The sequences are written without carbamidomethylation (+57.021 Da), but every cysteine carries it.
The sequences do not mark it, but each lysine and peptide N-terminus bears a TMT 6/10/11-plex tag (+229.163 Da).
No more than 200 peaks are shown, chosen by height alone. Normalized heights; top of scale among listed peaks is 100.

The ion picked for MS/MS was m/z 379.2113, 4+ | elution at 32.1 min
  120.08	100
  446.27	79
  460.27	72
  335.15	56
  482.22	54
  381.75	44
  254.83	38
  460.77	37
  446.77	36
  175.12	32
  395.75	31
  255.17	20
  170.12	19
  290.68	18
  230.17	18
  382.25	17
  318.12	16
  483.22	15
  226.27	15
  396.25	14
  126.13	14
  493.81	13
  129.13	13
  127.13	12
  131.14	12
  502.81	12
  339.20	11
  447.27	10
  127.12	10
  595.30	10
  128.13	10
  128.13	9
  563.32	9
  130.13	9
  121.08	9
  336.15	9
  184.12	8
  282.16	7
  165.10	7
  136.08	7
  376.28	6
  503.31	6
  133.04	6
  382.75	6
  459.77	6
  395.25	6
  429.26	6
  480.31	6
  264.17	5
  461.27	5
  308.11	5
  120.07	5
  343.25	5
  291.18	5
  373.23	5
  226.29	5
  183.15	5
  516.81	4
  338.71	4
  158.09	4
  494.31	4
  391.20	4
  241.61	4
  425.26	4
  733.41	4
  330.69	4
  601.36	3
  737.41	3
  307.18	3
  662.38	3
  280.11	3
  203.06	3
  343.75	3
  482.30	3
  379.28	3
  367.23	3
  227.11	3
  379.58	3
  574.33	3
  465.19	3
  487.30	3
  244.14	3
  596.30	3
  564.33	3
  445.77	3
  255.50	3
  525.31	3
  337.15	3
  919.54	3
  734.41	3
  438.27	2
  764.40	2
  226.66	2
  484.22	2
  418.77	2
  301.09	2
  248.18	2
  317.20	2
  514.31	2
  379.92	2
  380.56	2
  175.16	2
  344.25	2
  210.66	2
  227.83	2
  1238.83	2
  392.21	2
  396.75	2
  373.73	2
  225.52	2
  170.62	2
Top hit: HGRPLELFCR, 0.99
Modified residues: only the fixed ones
Formula: C64[13C]4H109N20[15N]O16S
Calculated mass: 1512.8186 Da
Organism: Homo sapiens
Neutral mass: 1512.816 Da
Residues the ladder does not order: G2-R3
Peak identities:
120.08,Imm-F
460.27,b(6)^2
335.15,y(2)
482.22,y(3)
460.77,b(6)^2 iso1
175.12,y(1)
395.75,b(5)^2
290.68,b(3)^2
230.17,cleaved tag
318.12,y(2)-NH3
483.22,y(3) iso1
396.25,b(5)^2 iso1
126.13,tag reporter
129.13,tag reporter
127.13,tag reporter
131.14,tag reporter
339.20,b(4)^2
127.12,tag reporter
595.30,y(4)
128.13,tag reporter
128.13,tag reporter
563.32,b(3)-NH3
130.13,tag reporter
121.08,Imm-F iso1
336.15,y(2) iso1
184.12,b(1)^2
282.16,b(3)-NH3^2
133.04,Imm-C(cam)
264.17,b(5)^3
461.27,b(6)^2 iso2
308.11,internal-FC
291.18,b(3)^2 iso1
516.81,b(7)^2
158.09,y(1)-NH3
241.61,y(3)^2
330.69,b(4)-NH3^2
307.18,b(6)^3
280.11,internal-FC-CO
367.23,b(1)
465.19,y(3)-NH3
596.30,y(4) iso1
919.54,b(6)
484.22,y(3) iso2
396.75,b(5)^2 iso2

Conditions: The sample analysed here came from Homo sapiens. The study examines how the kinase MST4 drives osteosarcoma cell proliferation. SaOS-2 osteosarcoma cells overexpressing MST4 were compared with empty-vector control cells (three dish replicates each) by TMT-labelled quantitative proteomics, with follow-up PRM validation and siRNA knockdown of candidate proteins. The sample: strain: SaOS-2; material: osteosarcoma cells; tmt mix: MST4 overexpression and empty vector control, three replicates each. The protein sample was treated with trypsin for digestion. Instrument = Orbitrap Fusion; fragmentation = HCD.